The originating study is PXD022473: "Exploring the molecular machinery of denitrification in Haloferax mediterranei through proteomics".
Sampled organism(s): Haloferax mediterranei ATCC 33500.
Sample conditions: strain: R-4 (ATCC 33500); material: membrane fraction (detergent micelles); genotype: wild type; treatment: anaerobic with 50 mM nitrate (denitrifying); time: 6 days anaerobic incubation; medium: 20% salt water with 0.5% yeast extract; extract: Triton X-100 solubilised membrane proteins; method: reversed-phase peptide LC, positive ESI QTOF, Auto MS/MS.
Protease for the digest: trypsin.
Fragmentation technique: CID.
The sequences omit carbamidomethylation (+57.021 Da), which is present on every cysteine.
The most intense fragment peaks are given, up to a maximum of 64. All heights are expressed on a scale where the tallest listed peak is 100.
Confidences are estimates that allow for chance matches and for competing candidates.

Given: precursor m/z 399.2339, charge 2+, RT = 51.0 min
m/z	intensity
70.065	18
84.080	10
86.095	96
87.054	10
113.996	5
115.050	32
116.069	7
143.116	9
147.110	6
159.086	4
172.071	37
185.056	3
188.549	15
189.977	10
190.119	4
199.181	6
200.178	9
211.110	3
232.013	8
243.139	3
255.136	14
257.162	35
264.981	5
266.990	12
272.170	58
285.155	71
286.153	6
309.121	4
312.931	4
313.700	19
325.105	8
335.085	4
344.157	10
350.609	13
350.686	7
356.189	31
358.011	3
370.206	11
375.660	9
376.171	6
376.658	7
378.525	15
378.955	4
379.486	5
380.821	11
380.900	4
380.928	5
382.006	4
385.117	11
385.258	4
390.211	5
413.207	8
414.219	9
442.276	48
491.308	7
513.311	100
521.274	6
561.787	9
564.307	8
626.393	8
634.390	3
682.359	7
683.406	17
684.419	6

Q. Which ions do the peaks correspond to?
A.
  272.170 y2
  385.258 y3
  442.276 y4
  513.311 y5
  257.162 y5++
  626.393 y6
  313.700 y6++
  683.406 y7
  115.050 b1
  172.071 b2
  285.155 b3
  356.189 b4
  413.207 b5
  87.054 a1
  70.065 imm P
  86.095 imm L/I

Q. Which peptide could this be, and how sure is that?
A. [Carbamyl]-AGLAGIPR (confidence 90%)

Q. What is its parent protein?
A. B(O/a)3-type cytochrome-c oxidase subunit 1 (cbaA, I3R353), residues 441 to 448.